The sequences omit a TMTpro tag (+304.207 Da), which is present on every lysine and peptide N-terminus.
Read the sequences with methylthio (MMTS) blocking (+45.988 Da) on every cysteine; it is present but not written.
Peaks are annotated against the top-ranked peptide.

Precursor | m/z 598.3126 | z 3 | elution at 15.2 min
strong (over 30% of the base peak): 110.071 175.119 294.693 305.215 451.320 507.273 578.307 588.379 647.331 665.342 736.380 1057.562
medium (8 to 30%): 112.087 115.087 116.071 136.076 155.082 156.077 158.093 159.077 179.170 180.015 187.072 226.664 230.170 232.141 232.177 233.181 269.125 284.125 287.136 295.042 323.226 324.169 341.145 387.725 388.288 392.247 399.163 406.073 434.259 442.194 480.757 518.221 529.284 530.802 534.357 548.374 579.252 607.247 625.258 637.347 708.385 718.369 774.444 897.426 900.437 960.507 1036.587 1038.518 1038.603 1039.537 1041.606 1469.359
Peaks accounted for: 451.320 [y1+]; 588.379 [y2+]; 294.693 [y2++]; 774.444 [y4+]; 387.725 [y4++]; 960.507 [y6+]; 480.757 [y6++]; 1057.562 [y7+]; 529.284 [y7++]; 392.247 [b1+]; 507.273 [b2+]; 578.307 [b3+]; 665.342 [b4+]; 736.380 [b5+]; 647.331 [b4-H2O+]; 718.369 [b5-H2O+]; 637.347 [a4+]; 708.385 [a5+]; 155.082 [internal-PG]; 159.077 [internal-AS]; 187.072 [internal-DA]; 284.125 [internal-PGE]; 341.145 [internal-PGEG]; 607.247 [internal-PGEGEH]; 110.071 [imm(H)]; 305.215 [whole tag]
Putative peptide: SDASAPGEGEHK
Confidence: 99%
Competing matches: none in contention
Mods: only the fixed ones | Chemical formula: C63[13C]14H123N17[15N]4O27 | Monoisotopic mass: 1791.9248 Da | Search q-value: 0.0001 | From protein: 5'-3' exoribonuclease 2 (XRN2, Q9H0D6) | Location: 196-207 | Organism: Homo sapiens | Observed mass: 1791.916 Da | Termini: one end was not made by the enzyme | Residues the ladder does not order: G7-E8, G9-E10

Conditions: organism=Homo sapiens. enzyme=trypsin. Setup: Orbitrap Exploris 480, HCD.